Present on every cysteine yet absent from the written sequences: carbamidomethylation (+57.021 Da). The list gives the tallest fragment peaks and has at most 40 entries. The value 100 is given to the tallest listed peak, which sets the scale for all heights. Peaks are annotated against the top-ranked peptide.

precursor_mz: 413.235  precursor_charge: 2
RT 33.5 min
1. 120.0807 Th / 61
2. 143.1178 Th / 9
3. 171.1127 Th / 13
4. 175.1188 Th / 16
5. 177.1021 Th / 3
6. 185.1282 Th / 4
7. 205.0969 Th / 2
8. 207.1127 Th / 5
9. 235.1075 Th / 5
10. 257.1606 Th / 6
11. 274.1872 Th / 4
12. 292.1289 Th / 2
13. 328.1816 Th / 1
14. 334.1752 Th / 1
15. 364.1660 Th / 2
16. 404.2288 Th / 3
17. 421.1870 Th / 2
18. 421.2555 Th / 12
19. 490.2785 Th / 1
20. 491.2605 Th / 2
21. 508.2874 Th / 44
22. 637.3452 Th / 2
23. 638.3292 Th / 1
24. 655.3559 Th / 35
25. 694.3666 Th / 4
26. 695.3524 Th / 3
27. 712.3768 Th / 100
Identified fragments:
120.0807 → F immonium
143.1178 → a2
171.1127 → b2
175.1188 → y1
177.1021 → internal-GF-CO
205.0969 → internal-GF
207.1127 → internal-FS-CO
235.1075 → internal-FS
257.1606 → y2-NH3
274.1872 → y2
292.1289 → internal-GFS
328.1816 → y5^2
334.1752 → internal-SFV
404.2288 → precursor-H2O^2
421.2555 → y3
490.2785 → y4-H2O
491.2605 → y4-NH3
508.2874 → y4
637.3452 → y5-H2O
638.3292 → y5-NH3
655.3559 → y5
694.3666 → y6-H2O
695.3524 → y6-NH3
712.3768 → y6
Assignment: LGFSFVR
Match probability: 0.99
Mods: none; Chemical formula: C40H60N10O9; Calculated mass: 824.4545 Da; Cleavages seen: 6 of 6; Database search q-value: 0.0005; Residues the ladder does not order: none

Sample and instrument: The specimen is from Homo sapiens. Enzymatic digestion was performed using trypsin. Acquired with HCD fragmentation.